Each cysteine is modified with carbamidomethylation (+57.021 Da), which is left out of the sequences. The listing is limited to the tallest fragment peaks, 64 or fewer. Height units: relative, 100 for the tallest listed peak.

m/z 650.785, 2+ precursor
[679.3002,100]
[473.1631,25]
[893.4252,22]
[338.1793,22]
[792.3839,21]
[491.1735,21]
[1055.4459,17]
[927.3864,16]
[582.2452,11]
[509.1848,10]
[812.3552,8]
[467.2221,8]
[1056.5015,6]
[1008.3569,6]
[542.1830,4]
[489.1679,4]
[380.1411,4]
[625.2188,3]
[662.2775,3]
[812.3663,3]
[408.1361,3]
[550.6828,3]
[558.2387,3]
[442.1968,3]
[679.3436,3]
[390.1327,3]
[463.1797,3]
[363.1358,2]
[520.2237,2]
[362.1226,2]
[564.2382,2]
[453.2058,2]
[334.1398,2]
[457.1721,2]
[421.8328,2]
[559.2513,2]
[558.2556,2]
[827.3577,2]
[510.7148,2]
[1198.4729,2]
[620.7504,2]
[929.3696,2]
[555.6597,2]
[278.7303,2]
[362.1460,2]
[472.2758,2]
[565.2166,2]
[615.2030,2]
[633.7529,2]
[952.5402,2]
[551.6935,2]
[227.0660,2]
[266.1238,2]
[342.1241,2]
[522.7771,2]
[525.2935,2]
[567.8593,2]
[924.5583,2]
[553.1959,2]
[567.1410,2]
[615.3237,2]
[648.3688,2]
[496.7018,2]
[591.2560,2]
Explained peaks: 679.3002 (y5), 893.4252 (y7), 338.1793 (y2), 792.3839 (y6), 491.1735 (b4-H2O), 582.2452 (y4), 509.1848 (b4), 467.2221 (y3), 1056.5015 (y8), 380.1411 (a3), 662.2775 (y5-NH3), 408.1361 (b3), 390.1327 (b3-H2O), 564.2382 (y4-H2O), 565.2166 (y4-NH3), 227.0660 (b2-H2O)
Putative IDs:
#1 EDYTIPDEYR (high)
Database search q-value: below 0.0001; Source protein: Matrin 3 (MATR3, A0AAA9TE63); Protein positions: 773-782; Protein's organism: Bos taurus; Neutral mass: 1299.555 Da; Order taken from the database: E1-D2, Y9-R10
Looks chimeric with: NMQDMVEDYR [z=2] - 453.2058 (y3), 812.3552 (y6), 927.3864 (y7), 1055.4459 (y8)

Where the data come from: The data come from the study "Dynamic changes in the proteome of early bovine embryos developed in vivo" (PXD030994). The sample analysed here came from Bos taurus. For digestion, trypsin was used. Source instrument: timsTOF Pro.